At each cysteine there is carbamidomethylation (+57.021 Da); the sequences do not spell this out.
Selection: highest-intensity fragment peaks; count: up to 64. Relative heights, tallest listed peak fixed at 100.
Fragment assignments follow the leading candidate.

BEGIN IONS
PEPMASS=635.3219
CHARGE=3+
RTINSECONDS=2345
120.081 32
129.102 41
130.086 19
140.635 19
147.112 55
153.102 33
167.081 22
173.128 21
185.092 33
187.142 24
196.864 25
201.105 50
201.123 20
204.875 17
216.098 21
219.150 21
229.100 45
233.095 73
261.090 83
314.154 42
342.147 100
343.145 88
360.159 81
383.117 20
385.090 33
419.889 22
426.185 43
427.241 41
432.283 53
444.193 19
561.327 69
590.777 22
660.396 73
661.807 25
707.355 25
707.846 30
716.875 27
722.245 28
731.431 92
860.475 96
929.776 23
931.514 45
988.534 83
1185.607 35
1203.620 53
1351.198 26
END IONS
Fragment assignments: 147.11: y1 +K, 432.28: y4 +TAI, 561.33: y5 +E, 660.40: y6 +V, 731.43: y7 +A, 860.48: y8 +E, 931.51: y9 +A, 988.53: y10 +G, 1203.62: y12 +NT, 261.09: b2 +EM, 360.16: b3 +V, 129.10: y1-18, 130.09: y1-17, 1185.61: y12-18, 707.36: y14-18(2+), 707.85: y14-17(2+), 342.15: b3-18, 233.10: a2, 201.11: int. PM-28, 216.10: int. NT, 229.10: int. PM, 343.15: int. PMN, 444.19: int. PMNT
Top candidate: EMVLPMNTGAEAVETAIK
Certainty: 99%
Competing matches: -
Precursor error: +0.4 ppm
Cleavages seen: 11 of 17
Precursor neutral mass: 1902.944 Da
Stretches of unproven order: E1-M2, L4-M6, N7-T8, T15-I17

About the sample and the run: Proteolysis: trypsin. Which instrument and fragmentation? Q Exactive HF and HCD.